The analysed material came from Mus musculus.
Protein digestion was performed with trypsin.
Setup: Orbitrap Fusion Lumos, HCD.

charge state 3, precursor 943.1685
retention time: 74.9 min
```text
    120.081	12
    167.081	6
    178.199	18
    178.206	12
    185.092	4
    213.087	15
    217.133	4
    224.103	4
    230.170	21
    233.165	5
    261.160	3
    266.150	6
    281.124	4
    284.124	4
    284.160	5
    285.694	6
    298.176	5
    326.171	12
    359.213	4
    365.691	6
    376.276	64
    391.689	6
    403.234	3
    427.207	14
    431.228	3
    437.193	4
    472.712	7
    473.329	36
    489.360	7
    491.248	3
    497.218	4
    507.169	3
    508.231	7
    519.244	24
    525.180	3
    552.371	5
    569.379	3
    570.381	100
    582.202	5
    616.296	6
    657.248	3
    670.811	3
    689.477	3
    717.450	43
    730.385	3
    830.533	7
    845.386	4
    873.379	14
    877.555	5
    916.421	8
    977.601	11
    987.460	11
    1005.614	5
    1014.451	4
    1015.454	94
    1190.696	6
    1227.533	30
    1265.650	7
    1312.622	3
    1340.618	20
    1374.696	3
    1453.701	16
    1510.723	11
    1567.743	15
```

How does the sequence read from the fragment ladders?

Precursor m/z 943.1685, charge 3+, neutral mass 2826.484 Da.

y ions in order from the C-terminus, measured from water plus a proton (19.018):
y1 376.276: +357.258 = K(+229.16)
y2 473.329: +97.053 = P
y3 570.381: +97.052 = P
y4 717.450: +147.069 = F
y5 830.533: +113.083 = L/I
y6 977.601: +147.068 = F
Between the last y ion and the whole peptide (MH+): 1849.89 = an unassigned stretch

With a proton (1.007) as the starting point, the b ladder from the N-terminus reads:
b1 359.213: +358.206 = E with the terminal +229.16
b2 519.244: +160.031 = C(+57.02)
b3 616.296: +97.052 = P
b5 873.379: +257.083 = a gap (could be C(+57.02) + P, or E + Q, in either order)
b7 1015.454: +142.075 = a gap consistent with A + A
b9 1227.533: +212.079 = a gap (could be D + P, in either order)
b10 1340.618: +113.085 = L/I
b11 1453.701: +113.083 = L/I
b12 1510.723: +57.022 = G
b13 1567.743: +57.020 = G

From b 1567.743, y 977.601 and the neutral mass: 283.15 = an unassigned stretch

Reading, N- to C-terminus: [TMT6plex]-EC[Carbamidomethyl]P[257.083 Da][142.075 Da][212.079 Da]LLGG[283.15 Da]FLFPPK[TMT6plex] (unresolved stretches are given as masses). Read L as L or I.

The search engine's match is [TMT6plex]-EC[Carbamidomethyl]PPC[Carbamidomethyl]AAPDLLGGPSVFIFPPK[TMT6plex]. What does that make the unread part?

257.083: PC[Carbamidomethyl], 257.083 by calculation
142.075: AA, 142.074 by calculation
212.079: PD, 212.080 by calculation
283.15: PSV, 283.153 by calculation
Its calculated mass is 2826.485 Da, and the precursor gives 2826.484.

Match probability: 0.99
Annotated peaks: 120.081 Imm-F; 167.081 internal PS-H2O; 185.092 internal PS; 213.087 internal PD; 230.170 intact tag; 233.165 internal FI-CO; 261.160 internal FI; 266.150 internal PSV-H2O; 284.124 internal APD; 284.160 internal PSV; 285.694 y3(2+); 326.171 internal PDL; 359.213 b1; 376.276 y1; 431.228 internal PSVF; 473.329 y2; 491.248 a2; 497.218 internal PPC[Carbamidomethyl]AA; 519.244 b2; 552.371 y3-H2O; 570.381 y3; 616.296 b3; 717.450 y4; 830.533 y5; 845.386 a5; 873.379 b5; 977.601 y6; 987.460 a7; 1015.454 b7; 1227.533 b9; 1312.622 a10; 1340.618 b10; 1453.701 b11; 1510.723 b12; 1567.743 b13